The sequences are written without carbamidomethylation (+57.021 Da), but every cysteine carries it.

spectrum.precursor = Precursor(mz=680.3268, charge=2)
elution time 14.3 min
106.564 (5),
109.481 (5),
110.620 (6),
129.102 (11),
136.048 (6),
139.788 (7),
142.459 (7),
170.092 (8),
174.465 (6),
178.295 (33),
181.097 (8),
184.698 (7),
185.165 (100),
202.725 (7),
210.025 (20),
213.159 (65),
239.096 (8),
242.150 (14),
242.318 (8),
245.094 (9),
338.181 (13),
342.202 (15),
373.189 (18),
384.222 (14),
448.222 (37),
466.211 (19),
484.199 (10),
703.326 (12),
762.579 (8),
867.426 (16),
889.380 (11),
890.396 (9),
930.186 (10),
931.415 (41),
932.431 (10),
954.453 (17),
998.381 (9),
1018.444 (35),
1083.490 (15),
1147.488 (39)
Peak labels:
| m/z | ion |
|---|---|
| 448.22 | y4 |
| 931.42 | y8 |
| 466.21 | y8^2 |
| 1018.44 | y9 |
| 1147.49 | y10 |
| 213.16 | b2 |
| 342.20 | b3 |
| 384.22 | y4-CH4SO |
| 954.45 | y9-CH4SO |
| 1083.49 | y10-CH4SO |
| 185.17 | a2 |
| 245.09 | internal PM[+15.9949] |
| 373.19 | internal PM[+15.9949]K |
| 484.20 | internal PEEQ |
Best match: LVESPEEQPM[+15.9949]KG (90%)
Mods: oxidation on M10
Formula: C57H94N14O22S
Matched intensity: 62%
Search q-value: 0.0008
From protein: Perilipin (plin3.S, Q6DE12)
Residues: 414-425
Species: Xenopus laevis
Order not shown by the fragments: L1-V2, P5-Q8, P9-G12

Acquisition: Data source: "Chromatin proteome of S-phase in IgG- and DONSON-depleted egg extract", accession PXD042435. The biological source of the sample is Xenopus laevis. Experimental condition: material: egg extract replicating chromatin; fraction: band 08. Cleaved with trypsin. Instrument used: Orbitrap Fusion Lumos.